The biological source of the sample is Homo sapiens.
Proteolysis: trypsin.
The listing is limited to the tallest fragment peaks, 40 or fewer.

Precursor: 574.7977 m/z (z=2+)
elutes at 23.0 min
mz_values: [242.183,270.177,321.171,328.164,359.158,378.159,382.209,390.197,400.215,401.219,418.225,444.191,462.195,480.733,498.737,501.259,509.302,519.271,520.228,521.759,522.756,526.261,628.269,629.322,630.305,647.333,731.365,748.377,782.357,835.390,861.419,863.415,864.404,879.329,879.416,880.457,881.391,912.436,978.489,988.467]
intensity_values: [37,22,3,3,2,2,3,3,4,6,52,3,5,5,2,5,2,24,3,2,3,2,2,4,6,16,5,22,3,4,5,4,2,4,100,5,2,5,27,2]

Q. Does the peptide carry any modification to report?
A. Yes. Present: carbamidomethylation on the N-terminus.

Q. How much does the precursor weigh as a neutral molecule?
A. 1147.581 Da = 2 × (m/z − 1.00728).

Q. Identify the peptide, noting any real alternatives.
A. [Carbamidomethyl]-IVMTQTPSSK
Confidence: 0.85

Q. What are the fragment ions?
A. y_3 +SSK (321.171) | y_4 +P (418.225) | y_5 +T (519.271) | y_6 +Q (647.333) | y_7 +T (748.377) | y_8 +M (879.416) | y_9 +V (978.489) | b_2 +[Carbamidomethyl]-IV (270.177) | b_3 +M (401.219) | b_6 +TQT (731.365) | y_4-H2O (400.215) | y_5-H2O (501.259) | y_6-H2O (629.322) | y_6-NH3 (630.305) | y_8-H2O (861.419) | y_9-H2O^2 (480.733) | a_2 (242.183) | int(MTQT) (462.195)